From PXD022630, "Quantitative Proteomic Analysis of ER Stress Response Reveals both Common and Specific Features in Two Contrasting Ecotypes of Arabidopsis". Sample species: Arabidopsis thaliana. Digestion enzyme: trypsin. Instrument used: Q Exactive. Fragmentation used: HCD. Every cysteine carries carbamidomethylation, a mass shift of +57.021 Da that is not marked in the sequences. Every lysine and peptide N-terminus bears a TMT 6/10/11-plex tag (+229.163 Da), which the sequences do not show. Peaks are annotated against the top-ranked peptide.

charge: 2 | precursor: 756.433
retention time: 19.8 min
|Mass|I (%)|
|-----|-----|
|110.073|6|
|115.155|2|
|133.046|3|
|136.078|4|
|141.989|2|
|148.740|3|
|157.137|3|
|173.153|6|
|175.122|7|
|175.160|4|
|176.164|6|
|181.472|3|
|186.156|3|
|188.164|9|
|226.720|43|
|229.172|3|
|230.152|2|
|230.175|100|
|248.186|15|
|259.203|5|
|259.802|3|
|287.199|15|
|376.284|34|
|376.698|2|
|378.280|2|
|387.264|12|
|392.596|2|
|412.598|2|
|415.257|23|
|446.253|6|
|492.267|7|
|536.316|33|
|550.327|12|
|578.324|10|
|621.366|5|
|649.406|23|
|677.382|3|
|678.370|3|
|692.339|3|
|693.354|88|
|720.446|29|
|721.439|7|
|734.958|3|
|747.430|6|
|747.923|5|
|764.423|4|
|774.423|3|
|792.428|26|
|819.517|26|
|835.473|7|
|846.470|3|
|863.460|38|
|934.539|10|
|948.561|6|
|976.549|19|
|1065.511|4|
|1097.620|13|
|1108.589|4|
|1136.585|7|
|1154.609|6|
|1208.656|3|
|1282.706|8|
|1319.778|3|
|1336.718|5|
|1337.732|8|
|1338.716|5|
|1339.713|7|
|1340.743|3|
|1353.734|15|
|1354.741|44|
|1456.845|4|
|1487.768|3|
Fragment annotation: 376.28 is y1, 536.32 is y2, 649.41 is y3, 720.45 is y4, 819.52 is y5, 934.54 is y6, 1097.62 is y7, 287.20 is b1, 415.26 is b2, 578.32 is b3, 693.35 is b4, 792.43 is b5, 863.46 is b6, 976.55 is b7, 1136.59 is b8, 1208.66 is y8-NH3, 774.42 is b5-H2O, 259.20 is a1, 387.26 is a2, 550.33 is a3, 764.42 is a5, 835.47 is a6, 948.56 is a7, 1108.59 is a8, 747.43 is parent-H2O++, 747.92 is parent-NH3++, 133.05 is imm(C(cam)), 136.08 is imm(Y), 230.18 is whole tag, 721.44 is y4 isotope
Suggested sequence: GQYDVALCK
Match confidence: 0.99
Next best: none
Formula: C61[13C]8H112N14[15N]2O19S
Theoretical neutral mass: 1510.8219 Da
Intensity explained: 67%
Cleavages seen: 8 of 8
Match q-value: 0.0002
Measured neutral mass: 1510.851 Da
Residues whose order the peaks leave open: none